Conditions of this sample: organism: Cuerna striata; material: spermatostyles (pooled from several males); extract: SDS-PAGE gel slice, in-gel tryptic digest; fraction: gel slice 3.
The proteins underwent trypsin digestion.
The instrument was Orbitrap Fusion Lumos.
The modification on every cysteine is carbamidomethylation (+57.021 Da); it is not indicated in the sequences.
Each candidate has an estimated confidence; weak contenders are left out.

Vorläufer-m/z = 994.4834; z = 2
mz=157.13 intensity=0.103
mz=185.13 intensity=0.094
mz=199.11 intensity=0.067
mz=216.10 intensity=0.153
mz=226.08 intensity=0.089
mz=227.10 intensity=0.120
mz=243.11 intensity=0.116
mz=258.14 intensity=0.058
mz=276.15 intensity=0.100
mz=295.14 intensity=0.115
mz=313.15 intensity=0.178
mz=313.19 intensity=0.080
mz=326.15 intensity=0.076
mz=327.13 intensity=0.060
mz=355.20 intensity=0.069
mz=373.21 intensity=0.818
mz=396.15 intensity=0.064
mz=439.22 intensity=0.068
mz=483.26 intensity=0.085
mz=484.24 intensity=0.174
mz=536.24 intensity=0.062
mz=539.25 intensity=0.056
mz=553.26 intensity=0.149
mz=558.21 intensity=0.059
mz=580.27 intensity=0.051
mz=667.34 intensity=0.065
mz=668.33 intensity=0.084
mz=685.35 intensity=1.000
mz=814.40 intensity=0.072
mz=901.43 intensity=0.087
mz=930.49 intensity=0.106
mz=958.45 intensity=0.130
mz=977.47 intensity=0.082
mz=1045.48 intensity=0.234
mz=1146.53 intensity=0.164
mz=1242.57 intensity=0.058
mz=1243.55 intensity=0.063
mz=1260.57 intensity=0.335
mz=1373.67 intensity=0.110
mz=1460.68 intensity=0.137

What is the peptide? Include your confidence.
1. ALQNTSINTSGSEPSQPEK: 0.99

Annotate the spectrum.
185.13: b2
199.11: internal EP-CO
216.10: internal NT
227.10: internal EP
243.11: internal QN
258.14: y2-H2O
276.15: y2
295.14: internal PSQ-H2O
313.15: internal PSQ
313.19: b3
355.20: y3-H2O
373.21: y3
483.26: y4-H2O
484.24: y4-NH3
539.25: internal PSQPE
667.34: y6-H2O
668.33: y6-NH3
685.35: y6
814.40: y7
901.43: y8
958.45: y9
1045.48: y10
1146.53: y11
1242.57: y12-H2O
1243.55: y12-NH3
1260.57: y12
1373.67: y13
1460.68: y14

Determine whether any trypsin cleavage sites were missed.
Count: 0.

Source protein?
DEUBAD domain-containing protein (g.19654, A0A1B6FEN1, Cuerna arida), residues 120 to 138; the same sequence is also encoded elsewhere (other genes: 3).

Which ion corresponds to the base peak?
The annotation at m/z 685.35 is y6, which stands for the last 6 residues (PSQPEK), charge 1+.